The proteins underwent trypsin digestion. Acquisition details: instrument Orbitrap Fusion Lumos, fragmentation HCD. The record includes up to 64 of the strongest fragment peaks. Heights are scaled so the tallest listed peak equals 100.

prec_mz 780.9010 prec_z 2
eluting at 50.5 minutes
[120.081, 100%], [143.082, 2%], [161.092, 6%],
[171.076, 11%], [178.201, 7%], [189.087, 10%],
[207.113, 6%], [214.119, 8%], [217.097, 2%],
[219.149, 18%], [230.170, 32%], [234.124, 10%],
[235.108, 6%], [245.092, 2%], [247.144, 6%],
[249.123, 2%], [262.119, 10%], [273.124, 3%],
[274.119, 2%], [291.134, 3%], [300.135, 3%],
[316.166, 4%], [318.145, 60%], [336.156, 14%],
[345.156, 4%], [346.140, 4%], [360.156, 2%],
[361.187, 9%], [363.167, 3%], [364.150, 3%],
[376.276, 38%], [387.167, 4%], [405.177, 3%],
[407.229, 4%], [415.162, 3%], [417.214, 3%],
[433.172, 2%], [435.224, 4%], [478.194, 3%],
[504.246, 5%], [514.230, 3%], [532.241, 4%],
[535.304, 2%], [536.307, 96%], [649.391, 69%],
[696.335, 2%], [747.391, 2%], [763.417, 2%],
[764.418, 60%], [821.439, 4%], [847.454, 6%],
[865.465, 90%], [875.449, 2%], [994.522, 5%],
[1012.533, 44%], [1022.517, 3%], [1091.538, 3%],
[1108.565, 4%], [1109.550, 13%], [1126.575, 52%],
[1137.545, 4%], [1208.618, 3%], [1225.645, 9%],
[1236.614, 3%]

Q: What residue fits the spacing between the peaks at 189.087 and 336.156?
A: The peaks are 147.069 apart, matching phenylalanine (F) with residue mass 147.068.

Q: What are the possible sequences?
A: TSFVNFTDIC(+57.02)K(+229.16) (99%)

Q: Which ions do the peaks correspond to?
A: immonium F 120.081, a2 161.092, b2-H2O 171.076, b2 189.087, int SF-CO 207.113, int VN 214.119, int SF-H2O 217.097, int FV-CO 219.149, tag ion 230.170, int NF-CO 234.124, int SF 235.108, int FV 247.144, int FT 249.123, int NF 262.119, b3-H2O 318.145, b3 336.156, int NFT-H2O 345.156, int FTD-H2O 346.140, int FVN 361.187, int NFT 363.167, int FTD 364.150, y1 376.276, a4 407.229, b4-H2O 417.214, b4 435.224, int NFTD 478.194, b5-NH3 532.241, y2 536.307, y3 649.391, b6 696.335, y4-NH3 747.391, y4 764.418, y5-H2O 847.454, y5 865.465, y6-H2O 994.522, y6 1012.533, y7-H2O 1108.565, y7-NH3 1109.550, y7 1126.575, y8-NH3 1208.618, y8 1225.645

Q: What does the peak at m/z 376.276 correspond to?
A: Ion y1 is the peak at m/z 376.276: the last residue (K), charge 1+.

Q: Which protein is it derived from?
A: Eukaryotic translation initiation factor 2 subunit 2 (Eif2s2, Q99L45), residues 215 to 225.